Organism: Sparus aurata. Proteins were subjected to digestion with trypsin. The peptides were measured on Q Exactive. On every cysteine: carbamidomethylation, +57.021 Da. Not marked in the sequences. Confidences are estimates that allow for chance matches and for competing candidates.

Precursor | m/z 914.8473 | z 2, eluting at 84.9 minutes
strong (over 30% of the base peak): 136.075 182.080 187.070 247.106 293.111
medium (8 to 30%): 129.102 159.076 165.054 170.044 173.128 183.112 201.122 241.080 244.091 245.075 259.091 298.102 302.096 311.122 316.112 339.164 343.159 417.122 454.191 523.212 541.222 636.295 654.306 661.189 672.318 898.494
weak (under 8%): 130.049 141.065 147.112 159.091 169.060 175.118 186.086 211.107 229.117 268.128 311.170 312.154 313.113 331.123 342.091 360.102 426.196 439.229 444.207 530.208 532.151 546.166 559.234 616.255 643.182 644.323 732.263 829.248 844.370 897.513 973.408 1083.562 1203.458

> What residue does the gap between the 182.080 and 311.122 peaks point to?
Observed difference: 129.042. Matching residue: glutamate (E). Residue mass: 129.043.

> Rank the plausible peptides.
EVGADSLGDEDDEGEEY, 99%

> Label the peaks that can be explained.
182.080 (y_1) | 311.122 (y_2) | 229.117 (b_2) | 559.234 (b_6) | 672.318 (b_7) | 844.370 (b_9) | 973.408 (b_10) | 1203.458 (b_12) | 293.111 (y_2-H2O) | 211.107 (b_2-H2O) | 268.128 (b_3-H2O) | 339.164 (b_4-H2O) | 454.191 (b_5-H2O) | 541.222 (b_6-H2O) | 654.306 (b_7-H2O) | 201.122 (a_2) | 644.323 (a_7) | 159.076 (internal AD-CO) | 187.070 (internal AD) | 241.080 (internal EE-H2O) | 244.091 (internal GAD) | 245.075 (internal DE) | 259.091 (internal EE) | 298.102 (internal EGE-H2O) | 302.096 (internal GDE) | 316.112 (internal EGE) | 331.123 (internal GADS) | 342.091 (internal DED-H2O) | 343.159 (internal VGAD) | 360.102 (internal DED) | 417.122 (internal GDED) | 136.075 (Imm-Y)